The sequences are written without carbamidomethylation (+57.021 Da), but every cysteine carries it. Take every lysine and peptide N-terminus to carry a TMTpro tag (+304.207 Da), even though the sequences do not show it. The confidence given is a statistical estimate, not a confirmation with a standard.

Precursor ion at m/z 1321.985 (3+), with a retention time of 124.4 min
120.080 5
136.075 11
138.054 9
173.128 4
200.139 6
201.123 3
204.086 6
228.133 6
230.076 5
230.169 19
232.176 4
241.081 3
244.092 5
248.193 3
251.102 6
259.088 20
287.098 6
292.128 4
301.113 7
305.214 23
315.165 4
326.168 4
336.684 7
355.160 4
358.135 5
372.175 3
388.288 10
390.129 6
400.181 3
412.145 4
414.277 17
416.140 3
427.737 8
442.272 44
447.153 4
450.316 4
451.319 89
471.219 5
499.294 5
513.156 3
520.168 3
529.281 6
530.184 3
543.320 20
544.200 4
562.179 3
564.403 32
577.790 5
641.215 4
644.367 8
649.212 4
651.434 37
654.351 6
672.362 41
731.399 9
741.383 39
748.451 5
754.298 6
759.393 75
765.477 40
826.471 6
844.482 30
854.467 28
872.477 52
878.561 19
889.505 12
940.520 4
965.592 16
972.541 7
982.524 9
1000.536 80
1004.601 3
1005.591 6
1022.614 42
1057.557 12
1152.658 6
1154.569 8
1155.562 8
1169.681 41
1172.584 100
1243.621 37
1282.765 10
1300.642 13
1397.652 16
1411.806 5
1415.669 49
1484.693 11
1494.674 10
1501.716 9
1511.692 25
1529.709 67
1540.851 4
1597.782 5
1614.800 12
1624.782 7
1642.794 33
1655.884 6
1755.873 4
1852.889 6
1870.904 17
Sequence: HTESIQGDAGDNILDYSDGMEEIFGSLNSLK
Probability correct: 99%
Chemical formula: C158[13C]14H269N39[15N]4O61S
Calculated mass: 3962.9341 Da
Intensity explained: 88%
Bond coverage: 26 of 30
Protein match: Collagen alpha-1(XI) chain (Col11a1, Q61245)
Neutral mass: 3962.933 Da
Marked peaks:
- imm. F, 120.080
- imm. Y, 136.075
- internal-SI-CO, 173.128
- internal-NI-CO, 200.139
- internal-SI, 201.123
- internal-NI, 228.133
- internal-DN, 230.076
- internal-GDA, 244.092
- internal-YS, 251.102
- internal-GDN, 287.098
- internal-FGS, 292.128
- internal-QGD, 301.113
- whole tag, 305.214
- internal-SLN, 315.165
- b3(2+), 336.684
- internal-AGDN, 358.135
- internal-EEI, 372.175
- internal-MEE, 390.129
- internal-GDNI, 400.181
- a1, 414.277
- b5-H2O(2+), 427.737
- b1, 442.272
- internal-GMEE, 447.153
- y1, 451.319
- b7(2+), 529.281
- b2, 543.320
- y2, 564.403
- b8-H2O(2+), 577.790
- a3, 644.367
- y3, 651.434
- b3-H2O, 654.351
- b3, 672.362
- a4, 731.399
- b4-H2O, 741.383
- y4-NH3, 748.451
- b4, 759.393
- y4, 765.477
- a5, 844.482
- b5-H2O, 854.467
- b5, 872.477
- y5, 878.561
- y6, 965.592
- a6, 972.541
- b6-H2O, 982.524
- b6, 1000.536
- y7-H2O, 1004.601
- y7-NH3, 1005.591
- y7, 1022.614
- b7, 1057.557
- y8-NH3, 1152.658
- b8-H2O, 1154.569
- b8-NH3, 1155.562
- y8, 1169.681
- b8, 1172.584
- b9, 1243.621
- y9, 1282.765
- b10, 1300.642
- b11-H2O, 1397.652
- y10, 1411.806
- b11, 1415.669
- a12, 1501.716
- b12-H2O, 1511.692
- b12, 1529.709
- y11, 1540.851
- a13, 1614.800
- b13-H2O, 1624.782
- b13, 1642.794
- b14, 1755.873
- b15-H2O, 1852.889
- b15, 1870.904

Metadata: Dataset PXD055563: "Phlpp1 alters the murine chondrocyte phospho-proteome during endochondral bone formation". Sample: Mus musculus. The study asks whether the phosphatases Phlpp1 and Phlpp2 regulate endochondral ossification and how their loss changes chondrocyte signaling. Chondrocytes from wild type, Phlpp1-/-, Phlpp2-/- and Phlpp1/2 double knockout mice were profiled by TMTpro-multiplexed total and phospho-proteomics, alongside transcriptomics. Proteolysis was carried out with trypsin. Recorded on Orbitrap Fusion Lumos.